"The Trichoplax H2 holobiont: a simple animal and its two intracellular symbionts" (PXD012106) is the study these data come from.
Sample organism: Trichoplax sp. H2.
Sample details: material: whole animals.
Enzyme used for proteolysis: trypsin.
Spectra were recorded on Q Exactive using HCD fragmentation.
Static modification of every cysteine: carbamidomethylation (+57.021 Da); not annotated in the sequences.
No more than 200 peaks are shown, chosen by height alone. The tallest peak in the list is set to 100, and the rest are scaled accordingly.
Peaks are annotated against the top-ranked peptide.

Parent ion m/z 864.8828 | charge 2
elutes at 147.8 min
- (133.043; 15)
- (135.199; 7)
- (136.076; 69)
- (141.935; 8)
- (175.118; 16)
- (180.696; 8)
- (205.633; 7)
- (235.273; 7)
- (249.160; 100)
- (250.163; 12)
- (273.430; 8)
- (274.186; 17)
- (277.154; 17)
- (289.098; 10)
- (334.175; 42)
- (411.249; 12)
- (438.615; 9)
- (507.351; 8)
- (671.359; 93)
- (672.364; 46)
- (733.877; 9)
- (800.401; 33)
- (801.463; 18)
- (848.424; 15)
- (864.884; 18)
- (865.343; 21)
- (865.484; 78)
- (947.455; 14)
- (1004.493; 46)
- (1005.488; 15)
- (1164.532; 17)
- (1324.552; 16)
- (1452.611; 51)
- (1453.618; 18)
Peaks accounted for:
175.118	y_1 +R
274.186	y_2 +V
411.249	y_3 +H
671.359	y_5 +PY
800.401	y_6 +E
1004.493	y_8 +GF
1164.532	y_9 +C
1324.552	y_10 +C
1452.611	y_12 +GA
277.154	b_2 +YI
334.175	b_3 +G
249.160	a_2
864.884	p^2
289.098	GAC internal
133.043	immonium C(cam)
136.076	immonium Y
250.163	a_2 isotope
672.364	y_5 isotope
1005.488	y_8 isotope
1453.618	y_12 isotope
Match: YIGACCGFEPYHVR
Estimated confidence: 99%
Mods: only the fixed ones | Bond coverage: 10 of 13 | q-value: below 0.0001 | Stretches of unproven order: Y1-I2, G7-F8, P10-Y11